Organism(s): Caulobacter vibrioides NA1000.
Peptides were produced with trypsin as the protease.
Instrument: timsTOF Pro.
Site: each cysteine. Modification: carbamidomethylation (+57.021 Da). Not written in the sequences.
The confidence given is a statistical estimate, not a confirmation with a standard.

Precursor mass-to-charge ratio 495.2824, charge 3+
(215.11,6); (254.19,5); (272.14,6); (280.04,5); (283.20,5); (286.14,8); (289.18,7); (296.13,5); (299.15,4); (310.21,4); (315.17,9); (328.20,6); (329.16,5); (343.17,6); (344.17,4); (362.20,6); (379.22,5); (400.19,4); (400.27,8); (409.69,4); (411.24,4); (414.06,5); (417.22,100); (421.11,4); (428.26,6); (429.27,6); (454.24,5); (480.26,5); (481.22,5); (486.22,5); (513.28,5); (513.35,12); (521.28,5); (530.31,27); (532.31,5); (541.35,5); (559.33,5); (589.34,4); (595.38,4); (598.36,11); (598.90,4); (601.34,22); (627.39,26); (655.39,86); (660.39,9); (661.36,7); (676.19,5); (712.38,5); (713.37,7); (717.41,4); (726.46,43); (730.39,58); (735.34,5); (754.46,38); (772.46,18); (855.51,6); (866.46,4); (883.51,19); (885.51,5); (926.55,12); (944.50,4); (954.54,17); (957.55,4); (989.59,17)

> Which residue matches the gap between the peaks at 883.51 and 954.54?
Gap of 71.03 observed, consistent with residue mass 71.04 for alanine (A).

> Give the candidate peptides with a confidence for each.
{"RASIIGGVEAIGAGGR": "99%"}

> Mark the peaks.
* 215.11 = y2-NH3
* 272.14 = y3-NH3
* 286.14 = int(GVE)
* 328.20 = b7++
* 343.17 = y4-NH3
* 400.19 = y5-NH3
* 400.27 = a4
* 411.24 = b4-NH3
* 417.22 = y5
* 428.26 = b4
* 513.28 = y6-NH3
* 513.35 = a5
* 530.31 = y6
* 541.35 = b5
* 589.34 = b13-H2O++
* 598.36 = b6
* 601.34 = y7
* 627.39 = a7
* 655.39 = b7
* 712.38 = y8-H2O
* 713.37 = y8-NH3
* 726.46 = a8
* 730.39 = y8
* 754.46 = b8
* 855.51 = a9
* 866.46 = b9-NH3
* 883.51 = b9
* 926.55 = a10
* 954.54 = b10

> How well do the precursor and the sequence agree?
From the calculated m/z, 495.2828, an error of -0.9 ppm follows.

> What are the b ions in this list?
b4, b5, b6, b7, b8, b9 and b10.